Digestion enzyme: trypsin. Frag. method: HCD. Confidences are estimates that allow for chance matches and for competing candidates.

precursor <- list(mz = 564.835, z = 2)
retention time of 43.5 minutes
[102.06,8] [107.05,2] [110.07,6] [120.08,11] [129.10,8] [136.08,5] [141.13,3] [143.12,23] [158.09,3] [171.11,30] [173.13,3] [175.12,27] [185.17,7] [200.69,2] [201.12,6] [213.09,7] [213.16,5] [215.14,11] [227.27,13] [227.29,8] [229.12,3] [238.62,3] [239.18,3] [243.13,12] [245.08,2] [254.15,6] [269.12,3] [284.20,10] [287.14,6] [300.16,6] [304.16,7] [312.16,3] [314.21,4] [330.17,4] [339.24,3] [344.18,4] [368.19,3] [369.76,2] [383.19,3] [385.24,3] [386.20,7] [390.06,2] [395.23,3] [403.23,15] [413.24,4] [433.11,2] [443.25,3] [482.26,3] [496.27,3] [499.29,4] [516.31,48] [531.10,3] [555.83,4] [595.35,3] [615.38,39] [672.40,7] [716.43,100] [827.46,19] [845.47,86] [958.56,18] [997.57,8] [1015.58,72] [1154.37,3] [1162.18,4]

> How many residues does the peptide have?
The peptide is 10 residues long.

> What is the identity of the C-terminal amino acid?
R, arginine.

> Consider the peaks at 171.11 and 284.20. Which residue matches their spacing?
The separation is 113.09, consistent with leucine or isoleucine (L/I) at residue mass 113.08.

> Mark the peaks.
716.43 y6
845.47 y7
1015.58 y9
516.31 y4
615.38 y5
171.11 b2
175.12 y1
143.12 a2
827.46 y7-H2O
958.56 y8
403.23 y3
243.13 LE internal
215.14 LE-CO internal
284.20 b3
997.57 y9-H2O
102.06 imm. E
304.16 y2
386.20 y3-NH3
185.17 VI-CO internal
201.12 TV internal
300.16 GLE internal
287.14 y2-NH3
213.16 VI internal
330.17 ETV internal
314.21 TVI internal
555.83 precursor-H2O²⁺
344.18 LET internal
499.29 y4-NH3
413.24 b4
173.13 TV-CO internal
158.09 y1-NH3
229.12 VE internal
385.24 a4
496.27 b5-H2O
595.35 b6-H2O
395.23 b4-H2O
312.16 ETV-H2O internal
443.25 LETV internal

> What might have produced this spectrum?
{"LGLETVIVER": "almost certain"}

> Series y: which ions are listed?
y1, y2, y3, y4, y5, y6, y7, y8 and y9.

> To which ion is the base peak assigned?
Ion y6 is the peak at m/z 716.43: the last 6 residues (TVIVER), charge 1+.